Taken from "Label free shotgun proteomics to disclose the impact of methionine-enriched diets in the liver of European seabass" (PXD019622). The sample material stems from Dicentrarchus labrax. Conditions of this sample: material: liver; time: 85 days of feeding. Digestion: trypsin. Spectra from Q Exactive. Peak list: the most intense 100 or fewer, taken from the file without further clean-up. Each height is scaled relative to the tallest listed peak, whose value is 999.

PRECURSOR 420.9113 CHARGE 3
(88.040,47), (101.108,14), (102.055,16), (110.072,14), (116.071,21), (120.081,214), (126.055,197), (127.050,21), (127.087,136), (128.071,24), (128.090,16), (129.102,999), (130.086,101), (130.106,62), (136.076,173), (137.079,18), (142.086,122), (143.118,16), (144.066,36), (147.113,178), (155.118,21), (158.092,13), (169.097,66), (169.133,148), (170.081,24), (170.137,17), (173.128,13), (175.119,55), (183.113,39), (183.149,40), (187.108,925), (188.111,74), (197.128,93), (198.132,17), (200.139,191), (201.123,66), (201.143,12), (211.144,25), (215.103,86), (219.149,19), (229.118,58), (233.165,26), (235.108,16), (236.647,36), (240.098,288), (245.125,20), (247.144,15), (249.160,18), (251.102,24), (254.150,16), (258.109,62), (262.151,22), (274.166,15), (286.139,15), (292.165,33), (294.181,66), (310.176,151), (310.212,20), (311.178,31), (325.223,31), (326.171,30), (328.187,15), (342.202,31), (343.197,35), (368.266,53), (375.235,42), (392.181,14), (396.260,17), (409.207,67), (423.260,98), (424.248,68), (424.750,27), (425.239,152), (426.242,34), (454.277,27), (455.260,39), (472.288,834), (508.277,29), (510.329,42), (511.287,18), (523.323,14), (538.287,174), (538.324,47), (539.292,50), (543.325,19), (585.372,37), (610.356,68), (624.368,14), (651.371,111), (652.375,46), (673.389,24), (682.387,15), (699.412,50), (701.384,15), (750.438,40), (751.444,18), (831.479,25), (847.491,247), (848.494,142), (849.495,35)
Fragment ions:
147.113	y1 +K
310.176	y2 +Y
423.260	y3 +L
538.287	y4 +D
651.371	y5 +I
750.438	y6 +V
847.491	y7 +P
424.248	y7++
215.103	b2 +DV
286.139	b3 +A
511.287	b5 +KP
610.356	b6 +V
129.102	y1-H2O
130.086	y1-NH3
292.165	y2-H2O
247.144	b5-H2O++
88.040	a1
187.108	a2
310.212	int. PVI
325.223	int. KPV
328.187	int. VID
342.202	int. IDL
392.181	int. DLY
396.260	int. VAKP
425.239	int. PVID
538.324	int. PVIDL
701.384	int. PVIDLY
101.108	imm(K)
136.076	imm(Y)
130.106	y1-H2O iso1
137.079	imm(Y) iso1
188.111	a2 iso1
311.178	y2 iso1
424.750	y7++ iso1
426.242	int. PVID iso1
539.292	y4 iso1
652.375	y5 iso1
751.444	y6 iso1
848.494	y7 iso1
849.495	y7 iso2
Possible peptides:
1. DVAKPVIDLYK (almost certain)
Mods: none
Monoisotopic mass: 1259.7125 Da
Precursor error: -0.4 ppm
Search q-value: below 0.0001
Protein's organism: Dicentrarchus labrax
Order taken from the database: D1-V2